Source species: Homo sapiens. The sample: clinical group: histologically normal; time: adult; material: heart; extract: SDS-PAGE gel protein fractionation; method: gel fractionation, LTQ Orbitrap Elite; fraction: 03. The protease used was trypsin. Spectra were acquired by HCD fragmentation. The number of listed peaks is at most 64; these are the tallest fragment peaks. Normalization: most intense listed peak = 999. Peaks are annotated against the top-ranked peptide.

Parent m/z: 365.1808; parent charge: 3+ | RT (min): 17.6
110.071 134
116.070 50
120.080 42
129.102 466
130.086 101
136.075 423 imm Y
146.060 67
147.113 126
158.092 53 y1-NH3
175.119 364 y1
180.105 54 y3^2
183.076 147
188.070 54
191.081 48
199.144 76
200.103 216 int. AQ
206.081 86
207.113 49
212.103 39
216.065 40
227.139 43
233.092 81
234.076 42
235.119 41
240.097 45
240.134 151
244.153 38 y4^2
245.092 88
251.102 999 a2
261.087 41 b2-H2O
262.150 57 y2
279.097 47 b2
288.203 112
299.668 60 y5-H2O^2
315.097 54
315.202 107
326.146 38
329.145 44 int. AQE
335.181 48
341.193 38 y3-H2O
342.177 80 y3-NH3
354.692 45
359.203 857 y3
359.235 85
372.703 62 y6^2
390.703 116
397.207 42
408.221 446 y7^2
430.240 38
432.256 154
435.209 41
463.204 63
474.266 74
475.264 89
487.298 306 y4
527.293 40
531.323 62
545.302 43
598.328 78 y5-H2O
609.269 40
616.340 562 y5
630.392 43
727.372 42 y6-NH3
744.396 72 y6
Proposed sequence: DYAQEKPSR (99%)
Molecular formula: C46H72N14O17 | Error: +0.5 ppm | Bonds covered: 7 of 8 | Protein match: Ryanodine receptor 2 (RYR2, Q92736) | Position in protein: 1375-1383 | Measured neutral mass: 1092.521 Da | Order taken from the database: D1-Y2